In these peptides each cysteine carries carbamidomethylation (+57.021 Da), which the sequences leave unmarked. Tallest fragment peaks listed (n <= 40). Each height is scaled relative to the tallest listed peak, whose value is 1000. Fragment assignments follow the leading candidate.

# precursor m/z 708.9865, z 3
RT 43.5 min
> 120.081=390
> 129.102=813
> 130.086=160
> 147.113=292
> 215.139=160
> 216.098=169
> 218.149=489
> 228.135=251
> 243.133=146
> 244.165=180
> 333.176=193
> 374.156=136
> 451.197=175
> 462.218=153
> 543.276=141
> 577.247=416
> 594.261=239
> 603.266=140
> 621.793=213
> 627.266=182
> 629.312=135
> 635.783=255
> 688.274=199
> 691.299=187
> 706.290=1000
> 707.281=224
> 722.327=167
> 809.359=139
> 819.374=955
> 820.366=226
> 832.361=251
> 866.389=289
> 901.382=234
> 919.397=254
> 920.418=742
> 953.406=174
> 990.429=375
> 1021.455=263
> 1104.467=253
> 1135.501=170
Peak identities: 147.113 = y1 | 218.149 = y2 | 333.176 = y3 | 462.218 = y4 | 577.247 = y5 | 706.290 = y6 | 819.374 = y7 | 920.418 = y8 | 1021.455 = y9 | 1135.501 = y10 | 543.276 = b5 | 832.361 = b8 | 919.397 = b9 | 990.429 = b10 | 1104.467 = b11 | 603.266 = b12++ | 129.102 = y1-H2O | 130.086 = y1-NH3 | 688.274 = y6-H2O | 901.382 = b9-H2O | 451.197 = b9-H2O++ | 594.261 = b12-H2O++ | 215.139 = internal TI | 216.098 = internal NT | 243.133 = internal IE
Matches: {"DGIKESSDSANTTIEDEDAK": "99%"}
Formula: C84H137N23O41
Theoretical neutral mass: 2123.9342 Da
Precursor mass error: +1.6 ppm
Bonds covered: 13 of 19
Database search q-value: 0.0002
Species: Homo sapiens
Precursor neutral mass: 2123.938 Da

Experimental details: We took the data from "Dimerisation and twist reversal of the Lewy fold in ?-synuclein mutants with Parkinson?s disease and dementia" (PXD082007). This one is from Homo sapiens. Conditions of this sample: material: brain; extract: sarkosyl-insoluble fraction; method: label-free LC-MS/MS, Q Exactive Plus. Peptides were generated by digestion with trypsin. Fragmentation used: HCD.